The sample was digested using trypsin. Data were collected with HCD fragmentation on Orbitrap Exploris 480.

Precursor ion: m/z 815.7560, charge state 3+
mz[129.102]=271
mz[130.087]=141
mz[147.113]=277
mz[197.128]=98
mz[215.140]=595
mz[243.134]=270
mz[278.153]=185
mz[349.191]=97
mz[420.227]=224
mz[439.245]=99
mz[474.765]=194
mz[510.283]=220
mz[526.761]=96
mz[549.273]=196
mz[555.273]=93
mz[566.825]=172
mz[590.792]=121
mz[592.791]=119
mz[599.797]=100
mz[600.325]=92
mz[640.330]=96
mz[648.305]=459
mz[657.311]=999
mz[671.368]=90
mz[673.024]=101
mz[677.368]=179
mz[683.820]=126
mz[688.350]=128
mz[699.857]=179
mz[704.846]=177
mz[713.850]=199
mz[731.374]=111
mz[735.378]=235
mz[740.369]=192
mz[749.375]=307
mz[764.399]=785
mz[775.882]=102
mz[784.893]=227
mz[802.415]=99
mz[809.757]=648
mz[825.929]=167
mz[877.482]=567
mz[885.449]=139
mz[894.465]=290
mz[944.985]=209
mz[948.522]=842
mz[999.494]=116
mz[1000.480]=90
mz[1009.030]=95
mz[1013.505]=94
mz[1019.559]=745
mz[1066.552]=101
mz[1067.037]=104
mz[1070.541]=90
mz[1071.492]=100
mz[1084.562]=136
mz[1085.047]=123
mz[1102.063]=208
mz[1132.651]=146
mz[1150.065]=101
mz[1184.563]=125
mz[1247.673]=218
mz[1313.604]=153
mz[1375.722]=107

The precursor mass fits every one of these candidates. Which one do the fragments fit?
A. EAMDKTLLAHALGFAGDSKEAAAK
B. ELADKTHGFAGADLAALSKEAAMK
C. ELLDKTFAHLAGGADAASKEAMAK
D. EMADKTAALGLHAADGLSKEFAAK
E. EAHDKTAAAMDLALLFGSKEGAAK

B

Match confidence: 99%
Fragment assignments:
ion	m/z
y1-H2O	129.102
y1-NH3	130.087
y1	147.113
a2	215.140
b2	243.134
y2	278.153
y3	349.191
y4	420.227
y8 2+	439.245
y9 2+	474.765
y10 2+	510.283
b10-H2O 2+	526.761
y5	549.273
b11-H2O 2+	555.273
y11 2+	566.825
b12-H2O 2+	590.792
b12 2+	599.797
b6-H2O	640.330
b13-H2O 2+	648.305
b13 2+	657.311
y6	677.368
b14-H2O 2+	704.846
b14 2+	713.850
b15-H2O 2+	740.369
b15 2+	749.375
y7	764.399
b16-H2O 2+	775.882
b16 2+	784.893
precursor-H2O 3+	809.757
y17 2+	825.929
y8	877.482
y18-H2O 2+	885.449
y18 2+	894.465
y19 2+	944.985
y9	948.522
b9	999.494
y20 2+	1009.030
b20 2+	1013.505
y10	1019.559
y21 2+	1066.552
b10	1070.541
b22 2+	1084.562
y22 2+	1102.063
y11	1132.651
b23 2+	1150.065
y12	1247.673
b13	1313.604
y14	1375.722